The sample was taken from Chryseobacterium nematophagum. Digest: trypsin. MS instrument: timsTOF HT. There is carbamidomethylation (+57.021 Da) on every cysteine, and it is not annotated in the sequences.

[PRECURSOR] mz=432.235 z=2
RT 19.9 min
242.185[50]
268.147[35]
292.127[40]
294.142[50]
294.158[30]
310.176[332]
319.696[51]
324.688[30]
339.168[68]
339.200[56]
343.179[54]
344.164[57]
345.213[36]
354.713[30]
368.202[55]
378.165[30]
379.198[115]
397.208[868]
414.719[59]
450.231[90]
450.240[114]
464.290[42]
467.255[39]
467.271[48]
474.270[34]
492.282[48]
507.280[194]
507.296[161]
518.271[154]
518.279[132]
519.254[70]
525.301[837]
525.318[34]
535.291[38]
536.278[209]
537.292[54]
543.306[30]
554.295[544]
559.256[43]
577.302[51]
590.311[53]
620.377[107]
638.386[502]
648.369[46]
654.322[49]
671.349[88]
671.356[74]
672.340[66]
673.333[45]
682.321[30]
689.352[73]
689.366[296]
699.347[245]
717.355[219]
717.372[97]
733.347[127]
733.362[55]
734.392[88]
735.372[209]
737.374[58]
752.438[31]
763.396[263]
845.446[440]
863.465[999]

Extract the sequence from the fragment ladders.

Since the precursor at m/z 432.235 has charge 2+, its neutral mass is 862.455 Da.

Series: y; read from: C-terminus; start: water plus a proton (19.018):
y2 310.176: +291.158 = possibly K + Y
y3 397.208: +87.032 = S
y4 525.301: +128.093 = K
y5 638.386: +113.085 = L/I
y6 752.438: +114.052 = N
Subtracting the last y ion from MH+: 111.02 = a gap that this step does not resolve

Start at 1.007 (a proton) and follow the b series from the N-terminus:
b(n) 339.168: +338.161 = a gap that this step does not resolve
b(n) 467.255: +128.087 = K
b(n) 554.295: +87.040 = S
b(n) 717.355: +163.060 = Y
Difference between MH+ less water and the last b ion: 128.10 = K

These steps get as far as <gap 111.02>NLKSYK, leaving the gaps open. Read L as L or I.

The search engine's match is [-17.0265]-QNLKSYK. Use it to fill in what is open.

111.02 Da is [-17.0265]-Q, whose residues add up to 111.032.
Total: 862.455 Da calculated, 862.455 Da from the precursor.

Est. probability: 0.99
Fragment annotation: 242.185 [int(LK)]; 310.176 [y2]; 319.696 [y5^2]; 339.168 [b3]; 368.202 [y6-NH3^2]; 379.198 [y3-H2O]; 397.208 [y3]; 450.231 [b4-NH3]; 467.255 [b4]; 492.282 [int(LKSY)]; 507.296 [y4-H2O]; 525.301 [y4]; 536.278 [b5-H2O]; 554.295 [b5]; 620.377 [y5-H2O]; 638.386 [y5]; 689.366 [a6]; 699.347 [b6-H2O]; 717.355 [b6]; 752.438 [y6]; 863.465 [precursor]